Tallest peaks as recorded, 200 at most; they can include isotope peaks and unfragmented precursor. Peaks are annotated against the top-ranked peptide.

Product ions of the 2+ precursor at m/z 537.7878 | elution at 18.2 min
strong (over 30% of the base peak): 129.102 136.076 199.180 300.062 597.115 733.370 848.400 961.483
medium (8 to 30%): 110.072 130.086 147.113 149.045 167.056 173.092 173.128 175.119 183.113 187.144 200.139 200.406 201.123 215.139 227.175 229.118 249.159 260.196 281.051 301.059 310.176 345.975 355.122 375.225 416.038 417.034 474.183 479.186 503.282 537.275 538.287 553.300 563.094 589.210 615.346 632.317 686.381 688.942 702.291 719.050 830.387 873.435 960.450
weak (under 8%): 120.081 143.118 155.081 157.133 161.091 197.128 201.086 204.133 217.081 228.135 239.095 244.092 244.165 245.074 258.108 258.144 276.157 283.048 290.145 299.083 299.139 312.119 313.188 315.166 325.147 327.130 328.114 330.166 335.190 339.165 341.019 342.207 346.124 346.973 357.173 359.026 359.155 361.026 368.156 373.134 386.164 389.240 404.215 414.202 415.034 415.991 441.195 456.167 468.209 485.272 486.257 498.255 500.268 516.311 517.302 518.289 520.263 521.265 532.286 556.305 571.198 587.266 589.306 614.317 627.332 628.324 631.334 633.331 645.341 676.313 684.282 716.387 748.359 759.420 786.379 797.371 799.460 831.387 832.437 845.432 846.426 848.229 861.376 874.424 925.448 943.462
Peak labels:
147.11: y1
260.20: y2
375.23: y3
503.28: y4
733.37: y6
848.40: y7
961.48: y8
227.18: b2
129.10: y1-H2O
130.09: y1-NH3
485.27: y4-H2O
486.26: y4-NH3
614.32: y5-H2O
830.39: y7-H2O
797.37: b7-H2O
199.18: a2
328.11: int DTE-H2O
330.17: int LDT
346.12: int DTE
355.12: int EQD-H2O
359.16: int TEQ
373.13: int EQD
474.18: int DTEQ
831.39: y7-H2O isotope
Possible peptides: {"ILDTEQDLK": "high"}
Modified residues: none
Calculated monoisotopic mass: 1073.5605 Da
Precursor error: +0.6 ppm
Intensity explained: 34%
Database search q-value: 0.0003
Protein match: Tubulin-specific chaperone A (725630, A0A7M7LMM3)
Location: 81-89
Taxon: Apis mellifera
Order not fixed by the main ion series: T4-E5

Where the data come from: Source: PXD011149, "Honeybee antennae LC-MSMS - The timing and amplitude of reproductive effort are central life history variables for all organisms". The biological material was derived from Apis mellifera. The protease used was trypsin. The spectra were recorded on Q Exactive.